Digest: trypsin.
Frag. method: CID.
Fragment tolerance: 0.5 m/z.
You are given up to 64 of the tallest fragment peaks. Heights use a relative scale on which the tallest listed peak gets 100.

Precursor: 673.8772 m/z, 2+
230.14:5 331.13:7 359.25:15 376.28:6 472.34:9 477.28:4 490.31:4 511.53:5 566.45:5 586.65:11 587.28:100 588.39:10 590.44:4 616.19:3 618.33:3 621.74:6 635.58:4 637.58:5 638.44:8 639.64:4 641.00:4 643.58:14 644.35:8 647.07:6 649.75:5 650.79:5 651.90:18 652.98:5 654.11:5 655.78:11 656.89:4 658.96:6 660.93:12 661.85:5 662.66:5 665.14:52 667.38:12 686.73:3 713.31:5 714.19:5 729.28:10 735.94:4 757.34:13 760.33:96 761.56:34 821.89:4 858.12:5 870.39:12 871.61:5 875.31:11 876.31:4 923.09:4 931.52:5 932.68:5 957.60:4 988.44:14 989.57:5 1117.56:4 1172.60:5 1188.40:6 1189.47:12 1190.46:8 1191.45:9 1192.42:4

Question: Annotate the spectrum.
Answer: y4 at 477.28, y7 +GLL at 760.33, y8 +D at 875.31, y9 +L at 988.44, b1 +[TMT6plex]-E at 359.25, b2 +L at 472.34, b3 +D at 587.28, b5 +GL at 757.34, b6 +L at 870.39, b7 +S at 957.60, b9 +NT at 1172.60, a1 at 331.13, a4 at 616.19, prec-H2O++ at 665.14, b3 M+1 at 588.39, y8 M+1 at 876.31, y9 M+1 at 989.57

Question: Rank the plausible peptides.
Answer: [TMT6plex]-ELDGLLSNTR (prob. 0.99)

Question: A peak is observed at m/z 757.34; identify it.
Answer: m/z 757.34 is labelled b5, which refers to the first 5 residues (ELDGL), charge 1+.

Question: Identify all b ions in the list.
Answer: b1, b2, b3, b5, b6, b7 and b9.